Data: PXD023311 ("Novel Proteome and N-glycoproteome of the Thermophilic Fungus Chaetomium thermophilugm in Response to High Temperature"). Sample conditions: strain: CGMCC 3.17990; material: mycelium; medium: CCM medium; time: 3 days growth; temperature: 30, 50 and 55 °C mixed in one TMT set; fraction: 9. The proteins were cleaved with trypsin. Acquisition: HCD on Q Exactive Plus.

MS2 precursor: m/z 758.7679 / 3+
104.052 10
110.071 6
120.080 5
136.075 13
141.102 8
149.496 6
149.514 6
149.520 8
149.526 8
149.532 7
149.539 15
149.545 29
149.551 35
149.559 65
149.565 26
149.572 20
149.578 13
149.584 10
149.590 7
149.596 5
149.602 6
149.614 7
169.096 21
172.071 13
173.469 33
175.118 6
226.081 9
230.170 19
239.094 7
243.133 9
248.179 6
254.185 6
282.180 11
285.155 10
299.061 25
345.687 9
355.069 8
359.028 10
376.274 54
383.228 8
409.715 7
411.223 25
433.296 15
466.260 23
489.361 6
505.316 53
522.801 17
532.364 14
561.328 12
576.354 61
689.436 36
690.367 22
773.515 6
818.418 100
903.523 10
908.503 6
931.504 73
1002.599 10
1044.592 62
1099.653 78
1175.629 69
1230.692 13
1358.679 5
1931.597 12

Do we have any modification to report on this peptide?
Yes, it is modified: a TMT 6/10/11-plex tag on the N-terminus and a TMT 6/10/11-plex tag on K16.

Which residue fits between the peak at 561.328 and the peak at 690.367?
Subtraction gives 129.039, which matches the residue mass of glutamate (E) (129.043).

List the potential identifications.
(+229.16)-LSMEQILMPAIELAEK(+229.16)
Confidence: very high

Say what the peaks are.
b5 = 818.418 | y8 = 1099.653 | b6 = 931.504 | b8 = 1175.629 | b7 = 1044.592 | y3 = 576.354 | y1 = 376.274 | y2 = 505.316 | y4 = 689.436 | internal PAIE = 411.223 | b4 = 690.367 | internal PA = 169.096 | cleaved tag = 230.170 | y9 = 1230.692 | b3 = 561.328 | internal PAI = 282.180 | y7 = 1002.599 | imm(M) = 104.052 | internal IE = 243.133 | internal PA-CO = 141.102

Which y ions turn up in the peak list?
y1, y2, y3, y4, y7, y8 and y9.

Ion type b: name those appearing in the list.
b3, b4, b5, b6, b7 and b8.